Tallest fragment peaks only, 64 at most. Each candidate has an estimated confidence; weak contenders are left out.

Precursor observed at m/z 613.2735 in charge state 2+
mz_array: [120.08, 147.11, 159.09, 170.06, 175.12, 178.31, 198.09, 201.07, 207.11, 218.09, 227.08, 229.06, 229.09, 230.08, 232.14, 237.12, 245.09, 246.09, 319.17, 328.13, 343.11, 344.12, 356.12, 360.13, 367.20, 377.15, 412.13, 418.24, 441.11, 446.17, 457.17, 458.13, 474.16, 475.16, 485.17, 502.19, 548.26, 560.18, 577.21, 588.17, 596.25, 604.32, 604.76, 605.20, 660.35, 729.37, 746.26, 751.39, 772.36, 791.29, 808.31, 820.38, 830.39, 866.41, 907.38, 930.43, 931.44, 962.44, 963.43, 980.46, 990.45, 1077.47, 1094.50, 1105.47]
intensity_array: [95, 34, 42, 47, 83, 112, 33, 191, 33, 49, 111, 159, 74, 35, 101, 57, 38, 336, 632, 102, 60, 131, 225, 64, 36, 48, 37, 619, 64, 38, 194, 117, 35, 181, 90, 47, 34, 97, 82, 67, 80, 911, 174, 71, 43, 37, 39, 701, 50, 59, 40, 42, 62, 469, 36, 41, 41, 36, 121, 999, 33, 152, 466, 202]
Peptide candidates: {"MNNDFWVSGR": "very high"}
Elemental formula: C53H76N16O16S
Error: -1.7 ppm
Backbone bonds with an ion: 9 of 9
Order not shown by the fragments: none
Interpreted peaks:
175.12,y(1)+
232.14,y(2)+
319.17,y(3)+
418.24,y(4)+
604.32,y(5)+
751.39,y(6)+
866.41,y(7)+
980.46,y(8)+
1094.50,y(9)+
246.09,b(2)+
360.13,b(3)+
475.16,b(4)+
808.31,b(6)+
907.38,b(7)+
962.44,y(8)-H2O+
963.43,y(8)-NH3+
1077.47,y(9)-NH3+
229.06,b(2)-NH3+
343.11,b(3)-NH3+
458.13,b(4)-NH3+
605.20,b(5)-NH3+
791.29,b(6)-NH3+
218.09,a(2)+
604.76,parent-NH3++
229.09,int. NN
230.08,int. ND
344.12,int. NND
377.15,int. NDF
120.08,imm. F
159.09,imm. W

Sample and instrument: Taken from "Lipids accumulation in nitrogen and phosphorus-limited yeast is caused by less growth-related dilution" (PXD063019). Species in the dataset: Yarrowia lipolytica and Rhodotorula toruloides. Sample details: strain: IFO0880; material: cells; method: label-free data-dependent acquisition, Orbitrap Fusion Lumos. Proteins were digested with trypsin. Peptides were fragmented with HCD.